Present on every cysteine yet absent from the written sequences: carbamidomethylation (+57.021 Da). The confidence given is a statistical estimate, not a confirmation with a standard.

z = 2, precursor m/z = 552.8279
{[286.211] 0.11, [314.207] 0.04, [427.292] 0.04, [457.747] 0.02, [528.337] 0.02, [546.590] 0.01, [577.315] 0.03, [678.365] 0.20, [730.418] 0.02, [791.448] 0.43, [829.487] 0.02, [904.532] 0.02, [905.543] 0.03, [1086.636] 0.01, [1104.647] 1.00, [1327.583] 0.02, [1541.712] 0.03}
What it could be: {"K[+72.0211]IITSTLEK": "75%"}
Precursor neutral mass: 1103.641 Da
Annotated peaks:
{[286.211] 0.11 <a2>, [314.207] 0.04 <b2>, [427.292] 0.04 <b3>, [457.747] 0.02 <?>, [528.337] 0.02 <b4>, [546.590] 0.01 <?>, [577.315] 0.03 <y5>, [678.365] 0.20 <y6>, [730.418] 0.02 <?>, [791.448] 0.43 <y7>, [829.487] 0.02 <?>, [904.532] 0.02 <y8>, [905.543] 0.03 <?>, [1086.636] 0.01 <?>, [1104.647] 1.00 <precursor>, [1327.583] 0.02 <?>, [1541.712] 0.03 <?>}

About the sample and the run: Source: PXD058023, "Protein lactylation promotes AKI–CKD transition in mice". The sample was taken from Mus musculus. Sample conditions: material: kidney. Digestion of the proteins employed trypsin. Instrument | timsTOF Pro. Note that fragments of known charge are reported as if singly charged.